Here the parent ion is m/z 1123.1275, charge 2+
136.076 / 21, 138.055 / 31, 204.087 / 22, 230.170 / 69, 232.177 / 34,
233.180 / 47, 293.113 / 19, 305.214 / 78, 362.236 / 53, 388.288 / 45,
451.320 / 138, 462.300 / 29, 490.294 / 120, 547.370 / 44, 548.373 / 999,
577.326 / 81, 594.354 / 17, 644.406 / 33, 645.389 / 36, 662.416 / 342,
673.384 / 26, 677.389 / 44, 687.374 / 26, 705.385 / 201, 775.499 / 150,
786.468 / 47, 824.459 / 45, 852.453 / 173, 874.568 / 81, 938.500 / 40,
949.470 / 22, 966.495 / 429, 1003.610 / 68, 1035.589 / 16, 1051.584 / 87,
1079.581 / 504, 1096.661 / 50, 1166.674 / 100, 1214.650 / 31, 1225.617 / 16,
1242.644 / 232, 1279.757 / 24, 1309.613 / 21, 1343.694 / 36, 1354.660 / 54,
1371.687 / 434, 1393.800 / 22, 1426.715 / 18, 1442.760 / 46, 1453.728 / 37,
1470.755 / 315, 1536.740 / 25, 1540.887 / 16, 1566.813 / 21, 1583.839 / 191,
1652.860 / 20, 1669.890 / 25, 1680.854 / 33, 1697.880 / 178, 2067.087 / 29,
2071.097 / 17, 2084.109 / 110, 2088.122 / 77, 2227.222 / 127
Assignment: (tmtpro)-GQSQFNIYEVINPK(tmtpro) (almost certain, 99%)
Elemental formula: C90[13C]14H163N21[15N]4O29
Matched intensity: 86%
Bonds covered: 13 of 13
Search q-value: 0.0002
Organism: Rattus norvegicus
Neutral mass: 2244.240 Da
Labelled peaks: y2 at 548.373, b7 at 1079.581, b9 at 1371.687, b6 at 966.495, y3 at 662.416, b10 at 1470.755, b8 at 1242.644, b4 at 705.385, b11 at 1583.839, b12 at 1697.880, b5 at 852.453, y4 at 775.499, y1 at 451.320, b2 at 490.294, y7 at 1166.674, a7 at 1051.584, b3 at 577.326, y5 at 874.568, whole tag at 305.214, y6 at 1003.610, b9-NH3 at 1354.660, b1 at 362.236, a10 at 1442.760, a5 at 824.459, a4 at 677.389, a6 at 938.500, b10-NH3 at 1453.728, y3-NH3 at 645.389, a9 at 1343.694, y3-H2O at 644.406, b12-NH3 at 1680.854, a8 at 1214.650, a2 at 462.300, b4-H2O at 687.374, a12 at 1669.890, y8 at 1279.757, y9 at 1393.800, b6-NH3 at 949.470, b11-NH3 at 1566.813, immonium Y at 136.076, internal YE at 293.113, b8-NH3 at 1225.617

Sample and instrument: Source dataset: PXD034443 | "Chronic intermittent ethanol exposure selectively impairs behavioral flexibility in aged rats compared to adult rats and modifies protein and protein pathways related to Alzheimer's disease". The sample analysed here came from Rattus norvegicus. Enzyme used for proteolysis: trypsin. The instrument in this experiment was Q Exactive HF.